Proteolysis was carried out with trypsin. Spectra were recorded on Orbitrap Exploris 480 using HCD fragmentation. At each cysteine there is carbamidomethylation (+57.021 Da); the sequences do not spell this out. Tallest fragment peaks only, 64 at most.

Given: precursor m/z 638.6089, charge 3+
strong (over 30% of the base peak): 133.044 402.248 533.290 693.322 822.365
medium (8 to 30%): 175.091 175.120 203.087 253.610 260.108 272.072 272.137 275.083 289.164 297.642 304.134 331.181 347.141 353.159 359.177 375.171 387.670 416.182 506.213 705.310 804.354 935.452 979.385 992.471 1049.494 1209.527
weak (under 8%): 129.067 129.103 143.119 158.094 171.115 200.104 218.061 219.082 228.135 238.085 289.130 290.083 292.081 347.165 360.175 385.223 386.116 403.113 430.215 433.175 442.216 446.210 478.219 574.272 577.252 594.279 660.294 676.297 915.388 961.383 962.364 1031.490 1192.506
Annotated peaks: internal AG = 129.07, immonium C(cam) = 133.04, internal GL-28 = 143.12, y1-17 = 158.09, internal GL = 171.12, a2 = 175.09, y1 = 175.12, internal AQ = 200.10, b2 = 203.09, internal CG = 218.06, internal M[Oxidation]A = 219.08, internal LN = 228.14, b3 = 260.11, internal EC-18 = 272.07, y2-17 = 272.14, internal CGG = 275.08, y2 = 289.16, internal EC = 290.08, internal CM = 292.08, internal GVM[Oxidation] = 304.13, a4 = 331.18, internal M[Oxidation]AQ = 347.14, y5^2 = 347.17, b4 = 359.18, internal AGVM[Oxidation] = 375.17, y3-17 = 385.22, y3 = 402.25, b5-64 = 442.22, internal VM[Oxidation]AQ = 446.21, a5 = 478.22, b5 = 506.21, y4 = 533.29, b6 = 577.25, y11-18^2 = 660.29, y5-17 = 676.30, y5 = 693.32, b7 = 705.31, y6-18 = 804.35, y6 = 822.37, b10-64 = 915.39, y7 = 935.45, b10-18 = 961.38, b10-17 = 962.36, b10 = 979.39, y8 = 992.47, y9-18 = 1031.49, y9 = 1049.49, y10-17 = 1192.51, y10 = 1209.53
Proposed sequence: MAGVM[Oxidation]AQCGGLECMLNR (confidence 90%) / M[Oxidation]AGVMAQCGGLECMLNR (confidence 5%)
Calculated mass: 1912.8086 Da
Error: -1.9 ppm
Matched intensity: 89%